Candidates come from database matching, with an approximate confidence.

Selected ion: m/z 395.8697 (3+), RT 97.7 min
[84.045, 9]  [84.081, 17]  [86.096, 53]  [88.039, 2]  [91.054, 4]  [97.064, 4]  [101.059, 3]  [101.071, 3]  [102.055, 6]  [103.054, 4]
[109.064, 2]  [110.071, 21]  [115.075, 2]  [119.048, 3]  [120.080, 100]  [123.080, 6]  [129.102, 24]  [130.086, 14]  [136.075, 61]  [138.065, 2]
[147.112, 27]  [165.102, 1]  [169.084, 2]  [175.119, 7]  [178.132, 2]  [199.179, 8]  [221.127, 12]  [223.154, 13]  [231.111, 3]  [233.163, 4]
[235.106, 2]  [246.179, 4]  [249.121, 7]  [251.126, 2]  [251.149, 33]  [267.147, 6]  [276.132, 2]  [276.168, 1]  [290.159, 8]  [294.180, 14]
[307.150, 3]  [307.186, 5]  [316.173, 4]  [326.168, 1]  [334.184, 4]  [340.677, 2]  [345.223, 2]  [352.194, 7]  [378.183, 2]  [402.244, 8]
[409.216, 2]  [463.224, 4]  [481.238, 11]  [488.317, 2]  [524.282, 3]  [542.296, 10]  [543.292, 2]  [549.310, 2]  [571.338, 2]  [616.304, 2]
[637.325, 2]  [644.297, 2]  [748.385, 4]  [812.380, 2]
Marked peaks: y1 147.11; y2 294.18; y4 542.30; b2 251.15; b3 352.19; b4 481.24; b5 644.30; y1-H2O 129.10; y1-NH3 130.09; y2-H2O 276.17; y4-H2O 524.28; b3-H2O 334.18; b4-H2O 463.22; a2 223.15; a5 616.30; int. FT-CO 221.13; int. FT-H2O 231.11; int. FT 249.12; immonium E-H2O 84.05; immonium K-NH3 84.08; immonium L/I 86.10; immonium E 102.06; immonium H 110.07; immonium F 120.08; immonium Y 136.08
Best match: HLTEYFTFK
Conf.: 99%
Also possible: none in contention
Modified residues: none
Molecular formula: C58H80N12O15
Precursor error: +0.6 ppm
Share of listed intensity explained: 79%
Bond coverage: 6 of 8
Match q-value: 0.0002
Precursor neutral mass: 1184.587 Da

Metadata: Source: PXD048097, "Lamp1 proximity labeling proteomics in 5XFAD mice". Organism(s): Mus musculus. Conditions of this sample: treatment: proximity labeling with Lamp1 bait. The digestion used trypsin. Instrument: Q Exactive (fragmentation by HCD).